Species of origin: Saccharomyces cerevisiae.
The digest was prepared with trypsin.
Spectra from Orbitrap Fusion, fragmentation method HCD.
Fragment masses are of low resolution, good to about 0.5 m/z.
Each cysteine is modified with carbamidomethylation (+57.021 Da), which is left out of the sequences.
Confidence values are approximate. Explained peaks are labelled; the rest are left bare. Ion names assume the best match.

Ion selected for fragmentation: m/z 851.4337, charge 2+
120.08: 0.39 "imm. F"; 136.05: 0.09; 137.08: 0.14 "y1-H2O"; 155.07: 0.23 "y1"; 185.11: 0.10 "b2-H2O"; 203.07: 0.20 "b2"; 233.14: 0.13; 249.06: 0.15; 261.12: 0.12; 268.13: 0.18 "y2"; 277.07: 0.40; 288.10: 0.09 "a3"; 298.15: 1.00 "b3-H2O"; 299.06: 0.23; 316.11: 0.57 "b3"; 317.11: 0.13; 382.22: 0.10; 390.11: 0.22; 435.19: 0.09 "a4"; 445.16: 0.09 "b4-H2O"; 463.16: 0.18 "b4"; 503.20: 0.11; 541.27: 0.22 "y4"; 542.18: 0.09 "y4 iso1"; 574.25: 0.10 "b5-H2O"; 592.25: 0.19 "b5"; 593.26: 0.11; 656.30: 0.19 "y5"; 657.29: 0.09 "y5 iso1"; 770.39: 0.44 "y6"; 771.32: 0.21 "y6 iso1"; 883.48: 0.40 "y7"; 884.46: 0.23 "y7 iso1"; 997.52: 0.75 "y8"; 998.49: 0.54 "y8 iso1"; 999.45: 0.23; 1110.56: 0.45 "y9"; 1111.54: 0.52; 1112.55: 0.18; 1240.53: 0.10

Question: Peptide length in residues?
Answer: 14 residues in total.

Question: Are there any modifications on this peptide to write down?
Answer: Yes, the peptide bears a heavy SILAC label on K14.

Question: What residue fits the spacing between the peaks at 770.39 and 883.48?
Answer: Between the peaks lies a gap of 113.09, matching leucine or isoleucine (L/I), for which the residue mass is 113.08.

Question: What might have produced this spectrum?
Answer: DSLFELNLNDCLLK[+8.0142] (confidence 0.99)

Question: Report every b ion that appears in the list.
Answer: b2, b3, b4 and b5.

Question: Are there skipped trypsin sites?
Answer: None.

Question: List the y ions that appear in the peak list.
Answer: y1, y2, y4, y5, y6, y7, y8 and y9.